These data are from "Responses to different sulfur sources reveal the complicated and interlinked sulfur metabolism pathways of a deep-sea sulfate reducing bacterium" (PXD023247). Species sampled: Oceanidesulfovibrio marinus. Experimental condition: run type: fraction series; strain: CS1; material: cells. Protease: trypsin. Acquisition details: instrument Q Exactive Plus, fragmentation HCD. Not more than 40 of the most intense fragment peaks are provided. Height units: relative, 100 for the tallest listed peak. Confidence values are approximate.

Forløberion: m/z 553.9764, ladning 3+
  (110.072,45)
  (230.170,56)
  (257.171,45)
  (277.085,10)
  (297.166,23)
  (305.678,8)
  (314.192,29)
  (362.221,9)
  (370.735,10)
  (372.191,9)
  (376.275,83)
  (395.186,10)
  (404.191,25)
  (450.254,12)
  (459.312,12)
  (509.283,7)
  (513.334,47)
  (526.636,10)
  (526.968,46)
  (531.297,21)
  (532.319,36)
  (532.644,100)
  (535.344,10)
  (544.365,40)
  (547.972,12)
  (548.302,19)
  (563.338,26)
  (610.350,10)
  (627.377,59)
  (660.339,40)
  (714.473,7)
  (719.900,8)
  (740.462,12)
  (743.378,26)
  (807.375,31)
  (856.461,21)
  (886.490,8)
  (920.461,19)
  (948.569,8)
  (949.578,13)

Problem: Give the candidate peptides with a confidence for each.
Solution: {"(+229.16)-ETAEM(+15.99)LLNHK(+229.16)": "99%"}

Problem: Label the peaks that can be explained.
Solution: 110.072 [imm. H], 230.170 [cleaved tag], 257.171 [y2++], 277.085 [int EM(+15.99)], 305.678 [y3-NH3++], 314.192 [y3++], 362.221 [y4-NH3++], 370.735 [y4++], 376.275 [y1], 513.334 [y2], 531.297 [b3], 532.644 [parent-CH4SO+++], 547.972 [parent-H2O+++], 548.302 [parent-NH3+++], 610.350 [y3-NH3], 627.377 [y3], 660.339 [b4], 740.462 [y4], 743.378 [b5-CH4SO], 807.375 [b5], 856.461 [b6-CH4SO], 920.461 [b6]

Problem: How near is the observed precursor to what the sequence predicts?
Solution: Using the theoretical m/z of 553.9762, one obtains an error of +0.4 ppm.

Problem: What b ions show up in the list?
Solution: b3, b4, b5 and b6.

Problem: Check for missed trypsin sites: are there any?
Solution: Missed cleavages: none.

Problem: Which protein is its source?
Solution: CBS domain-containing protein (DQK91_06925, A0A6P1ZLU2), residues 98 to 107.